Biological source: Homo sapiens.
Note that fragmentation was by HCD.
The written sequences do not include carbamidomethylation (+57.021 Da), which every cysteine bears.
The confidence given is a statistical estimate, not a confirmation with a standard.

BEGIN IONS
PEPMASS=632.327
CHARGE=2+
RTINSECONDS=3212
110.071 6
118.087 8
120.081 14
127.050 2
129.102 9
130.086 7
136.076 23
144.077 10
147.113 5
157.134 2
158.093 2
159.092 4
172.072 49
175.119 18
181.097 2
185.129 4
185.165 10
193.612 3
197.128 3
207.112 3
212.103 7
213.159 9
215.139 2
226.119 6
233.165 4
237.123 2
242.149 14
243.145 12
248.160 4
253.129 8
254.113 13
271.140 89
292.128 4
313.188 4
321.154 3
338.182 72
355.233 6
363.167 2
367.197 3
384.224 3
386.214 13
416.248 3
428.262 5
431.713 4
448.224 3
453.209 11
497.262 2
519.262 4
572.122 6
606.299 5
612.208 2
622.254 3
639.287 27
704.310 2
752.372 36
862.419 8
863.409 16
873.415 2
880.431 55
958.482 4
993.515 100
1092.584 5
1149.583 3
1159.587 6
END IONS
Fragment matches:
136.076  imm. Y
144.077  a2
158.093  y1-NH3
159.092  imm. W
172.072  b2
175.119  y1
185.165  VI-CO internal
213.159  VI internal
242.149  IQ internal
243.145  a3
253.129  b3-H2O
254.113  b3-NH3
271.140  b3
321.154  y2-NH3
338.182  y2
355.233  IQL internal
367.197  b4-NH3
384.224  b4
431.713  y6-H2O^2
453.209  y3
497.262  y7^2
639.287  y4
752.372  y5
862.419  y6-H2O
863.409  y6-NH3
880.431  y6
993.515  y7
1092.584  y8
Plausible peptides:
* NGVIQLWDYR (0.99)
Elemental formula: C58H86N16O16
Calculated monoisotopic mass: 1262.6408 Da
Matched intensity: 79%
Protein's organism: Homo sapiens